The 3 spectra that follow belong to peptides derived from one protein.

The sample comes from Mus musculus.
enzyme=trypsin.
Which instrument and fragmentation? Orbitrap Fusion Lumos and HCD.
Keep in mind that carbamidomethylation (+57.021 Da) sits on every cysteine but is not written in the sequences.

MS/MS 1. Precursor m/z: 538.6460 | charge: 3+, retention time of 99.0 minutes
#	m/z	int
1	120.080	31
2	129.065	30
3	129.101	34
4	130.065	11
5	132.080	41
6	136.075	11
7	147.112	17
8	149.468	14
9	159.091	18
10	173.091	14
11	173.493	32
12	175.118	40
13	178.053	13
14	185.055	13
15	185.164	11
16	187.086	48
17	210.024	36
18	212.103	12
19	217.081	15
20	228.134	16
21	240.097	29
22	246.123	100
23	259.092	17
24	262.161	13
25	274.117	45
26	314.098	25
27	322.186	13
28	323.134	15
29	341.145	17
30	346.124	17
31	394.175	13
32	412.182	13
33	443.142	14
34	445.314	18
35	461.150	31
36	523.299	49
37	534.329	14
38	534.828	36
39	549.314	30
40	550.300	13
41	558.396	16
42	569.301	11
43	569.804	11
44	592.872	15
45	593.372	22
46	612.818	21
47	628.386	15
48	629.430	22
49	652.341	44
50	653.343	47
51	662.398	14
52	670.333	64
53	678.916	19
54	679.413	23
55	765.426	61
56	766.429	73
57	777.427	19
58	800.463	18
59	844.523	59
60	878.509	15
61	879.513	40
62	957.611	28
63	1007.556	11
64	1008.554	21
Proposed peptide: EQTAVQISQALGLKK
Confidence: near certain
Labelled peaks:
y1-H2O: 129.101
y1: 147.112
b2-H2O: 240.097
b3-H2O: 341.145
b4-H2O: 412.182
y4: 445.314
y10-H2O^2+: 534.329
y10-NH3^2+: 534.828
y5: 558.396
y11^2+: 592.872
y12^2+: 628.386
y6: 629.430
y13^2+: 678.916
y13^2+ M+1: 679.413
y8: 844.523
y9: 957.611
Probably mixed in: SWDSEEILEGYKR (3+), giving y1 175.118, b2 274.117, y4 523.299, y5 652.341, y6 765.426, y7 878.509, y8 1007.556

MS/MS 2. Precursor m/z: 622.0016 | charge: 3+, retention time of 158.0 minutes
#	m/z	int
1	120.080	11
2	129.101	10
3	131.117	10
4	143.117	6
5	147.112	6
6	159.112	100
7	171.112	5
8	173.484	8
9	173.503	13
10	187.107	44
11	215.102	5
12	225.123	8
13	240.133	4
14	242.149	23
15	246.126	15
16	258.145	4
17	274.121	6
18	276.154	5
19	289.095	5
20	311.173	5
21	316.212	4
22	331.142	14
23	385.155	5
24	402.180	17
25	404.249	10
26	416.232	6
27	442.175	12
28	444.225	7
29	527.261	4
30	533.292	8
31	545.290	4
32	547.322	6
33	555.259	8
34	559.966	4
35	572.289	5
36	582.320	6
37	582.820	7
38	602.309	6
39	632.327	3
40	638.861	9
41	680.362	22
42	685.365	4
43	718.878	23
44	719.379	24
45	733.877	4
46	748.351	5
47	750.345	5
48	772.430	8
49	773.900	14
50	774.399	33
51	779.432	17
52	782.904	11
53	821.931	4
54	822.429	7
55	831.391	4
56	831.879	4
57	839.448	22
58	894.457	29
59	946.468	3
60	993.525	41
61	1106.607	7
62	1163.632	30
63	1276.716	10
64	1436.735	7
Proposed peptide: SVLQCLGIVDVFEKEK
Confidence: near certain
Labelled peaks:
F immonium: 120.080
y1-H2O: 129.101
LG-CO internal: 143.117
y1: 147.112
a2: 159.112
LG internal: 171.112
b2: 187.107
VD internal: 215.102
LQ internal: 242.149
CL-CO internal: 246.126
y2-H2O: 258.145
CL internal: 274.121
y2: 276.154
QC internal: 289.095
CLG internal: 331.142
LQC internal: 402.180
y3: 404.249
CLGI internal: 444.225
y4: 533.292
y9-NH3^2+: 545.290
y14^3+: 559.966
y10^2+: 582.320
y10^2+ M+1: 582.820
y11^2+: 638.861
y5: 680.362
y12^2+: 718.878
y12^2+ M+1: 719.379
y13-H2O^2+: 773.900
y13-NH3^2+: 774.399
y6: 779.432
y13^2+: 782.904
y14^2+: 839.448
y7: 894.457
y8: 993.525
y9: 1106.607
y10: 1163.632
y11: 1276.716
y12: 1436.735

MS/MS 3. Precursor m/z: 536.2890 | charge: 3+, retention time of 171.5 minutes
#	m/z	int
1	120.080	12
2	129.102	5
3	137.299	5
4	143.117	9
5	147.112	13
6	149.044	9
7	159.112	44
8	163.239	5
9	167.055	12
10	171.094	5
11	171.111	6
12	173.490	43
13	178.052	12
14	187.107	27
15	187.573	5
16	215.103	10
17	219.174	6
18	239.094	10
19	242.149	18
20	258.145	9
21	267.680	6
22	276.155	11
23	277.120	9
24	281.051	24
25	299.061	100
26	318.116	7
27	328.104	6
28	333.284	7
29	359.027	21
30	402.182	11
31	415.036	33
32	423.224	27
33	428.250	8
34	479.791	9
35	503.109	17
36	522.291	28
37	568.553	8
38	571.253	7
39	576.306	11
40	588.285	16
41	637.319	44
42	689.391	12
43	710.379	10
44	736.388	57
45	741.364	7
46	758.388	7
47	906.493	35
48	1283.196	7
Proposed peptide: SVLQCLGIVDVFEK
Confidence: near certain
Labelled peaks:
F immonium: 120.080
y1-H2O: 129.102
y1: 147.112
a2: 159.112
b2: 187.107
VD internal: 215.103
LQ internal: 242.149
y2-H2O: 258.145
y2: 276.155
FE internal: 277.120
LQC internal: 402.182
y3: 423.224
b4: 428.250
y4: 522.291
b5-NH3: 571.253
b5: 588.285
y5: 637.319
y6: 736.388
b7-NH3: 741.364
b7: 758.388
y8: 906.493

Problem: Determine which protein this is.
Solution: R86 (Serpinb9b, Q9DAV6).

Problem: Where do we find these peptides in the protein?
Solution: EQTAVQISQALGLKK (48-62), SVLQCLGIVDVFEK (282-295), SVLQCLGIVDVFEKEK (282-297).

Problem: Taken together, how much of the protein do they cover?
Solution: Residue count: 31 covered of 377 total (8%).